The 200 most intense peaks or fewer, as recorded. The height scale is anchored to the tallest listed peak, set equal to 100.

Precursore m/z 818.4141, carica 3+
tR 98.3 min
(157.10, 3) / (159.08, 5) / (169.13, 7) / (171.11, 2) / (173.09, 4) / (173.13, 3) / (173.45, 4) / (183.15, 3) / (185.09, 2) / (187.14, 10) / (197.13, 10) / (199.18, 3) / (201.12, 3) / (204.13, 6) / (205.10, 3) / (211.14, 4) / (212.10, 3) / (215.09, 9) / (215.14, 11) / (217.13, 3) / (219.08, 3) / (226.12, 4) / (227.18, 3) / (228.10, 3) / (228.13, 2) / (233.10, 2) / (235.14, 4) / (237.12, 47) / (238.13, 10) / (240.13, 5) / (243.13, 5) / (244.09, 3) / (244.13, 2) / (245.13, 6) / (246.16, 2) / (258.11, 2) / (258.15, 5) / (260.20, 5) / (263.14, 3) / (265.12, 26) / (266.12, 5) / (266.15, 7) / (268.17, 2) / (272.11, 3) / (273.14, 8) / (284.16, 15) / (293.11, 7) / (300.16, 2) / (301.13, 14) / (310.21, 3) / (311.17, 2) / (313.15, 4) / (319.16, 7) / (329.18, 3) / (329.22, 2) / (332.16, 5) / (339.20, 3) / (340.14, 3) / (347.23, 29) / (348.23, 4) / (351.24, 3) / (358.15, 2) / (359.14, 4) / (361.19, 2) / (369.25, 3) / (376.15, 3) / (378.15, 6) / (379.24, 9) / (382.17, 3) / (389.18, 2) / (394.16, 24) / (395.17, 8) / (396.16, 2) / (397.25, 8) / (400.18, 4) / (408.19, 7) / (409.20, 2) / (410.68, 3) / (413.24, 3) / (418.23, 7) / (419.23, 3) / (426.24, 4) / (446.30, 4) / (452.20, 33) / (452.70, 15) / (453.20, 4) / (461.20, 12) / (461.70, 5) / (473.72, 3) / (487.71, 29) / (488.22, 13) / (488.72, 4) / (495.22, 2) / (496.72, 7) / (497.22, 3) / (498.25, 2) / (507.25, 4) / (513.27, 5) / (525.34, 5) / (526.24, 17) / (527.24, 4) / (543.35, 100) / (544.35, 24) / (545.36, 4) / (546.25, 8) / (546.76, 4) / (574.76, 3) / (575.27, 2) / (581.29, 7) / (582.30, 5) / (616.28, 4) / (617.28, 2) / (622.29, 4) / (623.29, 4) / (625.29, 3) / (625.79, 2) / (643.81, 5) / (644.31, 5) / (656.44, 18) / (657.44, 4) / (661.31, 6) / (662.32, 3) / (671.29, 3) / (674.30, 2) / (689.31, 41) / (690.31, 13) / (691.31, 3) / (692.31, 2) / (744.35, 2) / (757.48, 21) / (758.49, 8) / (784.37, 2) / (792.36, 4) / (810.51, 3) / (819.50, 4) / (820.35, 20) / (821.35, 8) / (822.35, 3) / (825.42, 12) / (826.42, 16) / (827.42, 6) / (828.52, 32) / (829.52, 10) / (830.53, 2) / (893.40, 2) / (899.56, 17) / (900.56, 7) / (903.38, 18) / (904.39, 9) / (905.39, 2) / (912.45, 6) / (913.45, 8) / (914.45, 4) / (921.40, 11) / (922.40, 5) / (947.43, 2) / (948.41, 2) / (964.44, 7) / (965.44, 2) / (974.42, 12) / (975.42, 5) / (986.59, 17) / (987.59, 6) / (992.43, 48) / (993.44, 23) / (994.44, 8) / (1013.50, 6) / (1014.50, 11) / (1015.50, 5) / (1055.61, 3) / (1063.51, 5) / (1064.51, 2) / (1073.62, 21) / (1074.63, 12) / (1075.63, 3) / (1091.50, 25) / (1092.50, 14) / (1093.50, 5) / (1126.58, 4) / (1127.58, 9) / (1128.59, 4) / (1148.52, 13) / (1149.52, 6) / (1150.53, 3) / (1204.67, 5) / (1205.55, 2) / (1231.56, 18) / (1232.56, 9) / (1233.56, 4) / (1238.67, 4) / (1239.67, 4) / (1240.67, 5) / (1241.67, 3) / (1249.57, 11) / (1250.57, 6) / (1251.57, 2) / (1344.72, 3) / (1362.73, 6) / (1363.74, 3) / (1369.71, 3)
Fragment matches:
- y2, 260.20
- y3, 347.23
- y4, 446.30
- y5, 543.35
- y6, 656.44
- y7, 757.48
- y8, 828.52
- y9, 899.56
- y10, 986.59
- y11, 1073.62
- y12, 1204.67
- y14, 1362.73
- b2, 301.13
- b3, 358.15
- b5, 526.24
- b6, 689.31
- b7, 820.35
- b7²⁺, 410.68
- b8, 921.40
- b8²⁺, 461.20
- b9, 992.43
- b9²⁺, 496.72
- b10, 1091.50
- b10²⁺, 546.25
- b11, 1148.52
- b11²⁺, 574.76
- b12, 1249.57
- b12²⁺, 625.29
- y3-H2O, 329.22
- y4-NH3²⁺, 215.14
- y5-H2O, 525.34
- y8-H2O, 810.51
- y11-H2O, 1055.61
- y14-H2O, 1344.72
- b3-H2O, 340.14
- b6-H2O, 671.29
- b8-H2O, 903.38
- b8-H2O²⁺, 452.20
- b9-H2O, 974.42
- b9-H2O²⁺, 487.71
- b12-H2O, 1231.56
- b12-H2O²⁺, 616.28
- a2, 273.14
- a5, 498.25
- a6, 661.31
- a7, 792.36
- a8, 893.40
- a9, 964.44
- a10, 1063.51
- VG internal, 157.10
- GT internal, 159.08
- PV-CO internal, 169.13
- AV internal, 171.11
- TA internal, 173.09
- SL-CO internal, 173.13
- LP-CO internal, 183.15
- PV internal, 197.13
- SL internal, 201.12
- MT-CO internal, 205.10
- LP internal, 211.14
- MT-H2O internal, 215.09
- MS internal, 219.08
- GPA internal, 226.12
- AVG internal, 228.13
- MT internal, 233.10
- VGT-H2O internal, 240.13
- AAT internal, 244.13
- VGT internal, 258.15
- PVS-H2O internal, 266.15
- PVS internal, 284.16
- LPV internal, 310.21
- TAVG internal, 329.18
- PAY internal, 332.16
- YGPA internal, 389.18
- LPVS internal, 397.25
- y3 isotope, 348.23
- b8-H2O²⁺ isotope, 452.70
- b8-H2O²⁺ 2nd isotope, 453.20
- b8²⁺ isotope, 461.70
- b9-H2O²⁺ isotope, 488.22
- b9-H2O²⁺ 2nd isotope, 488.72
- b9²⁺ isotope, 497.22
- b5 isotope, 527.24
- y5 isotope, 544.35
- y5 2nd isotope, 545.36
- b10²⁺ isotope, 546.76
- b11²⁺ isotope, 575.27
- b12²⁺ isotope, 625.79
- y6 isotope, 657.44
- a6 isotope, 662.32
- b6 isotope, 690.31
- b6 2nd isotope, 691.31
- b6 3rd isotope, 692.31
- y7 isotope, 758.49
- b7 isotope, 821.35
- b7 2nd isotope, 822.35
- y8 isotope, 829.52
- y8 2nd isotope, 830.53
- y9 isotope, 900.56
- b8-H2O isotope, 904.39
- b8-H2O 2nd isotope, 905.39
- b8 isotope, 922.40
- a9 isotope, 965.44
- b9-H2O isotope, 975.42
- y10 isotope, 987.59
- b9 isotope, 993.44
- b9 2nd isotope, 994.44
- a10 isotope, 1064.51
- y11 isotope, 1074.63
- y11 2nd isotope, 1075.63
- b10 isotope, 1092.50
- b10 2nd isotope, 1093.50
- b11 isotope, 1149.52
- b11 2nd isotope, 1150.53
- b12-H2O isotope, 1232.56
- b12-H2O 2nd isotope, 1233.56
- b12 isotope, 1250.57
- b12 2nd isotope, 1251.57
- y14 isotope, 1363.74
First choice: HYGPAYMTAVGTMSSAATLPVSLK
Posterior probability: 0.99
PTMs: none
Chemical formula: C109H173N27O33S2
Mass error: +3.0 ppm
Cleavages seen: 20 of 23
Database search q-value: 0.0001
Residues the ladder does not order: H1-Y2, P4-A5, L23-K24

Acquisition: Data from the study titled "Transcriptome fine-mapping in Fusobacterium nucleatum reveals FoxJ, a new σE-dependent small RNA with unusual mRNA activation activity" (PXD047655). Sample: Fusobacterium nucleatum subsp. nucleatum ATCC 23726. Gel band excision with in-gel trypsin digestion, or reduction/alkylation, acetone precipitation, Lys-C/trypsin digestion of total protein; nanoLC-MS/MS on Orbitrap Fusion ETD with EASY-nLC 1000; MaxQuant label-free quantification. Proteins were subjected to digestion with trypsin. Note that the data were acquired on Orbitrap Fusion with HCD fragmentation.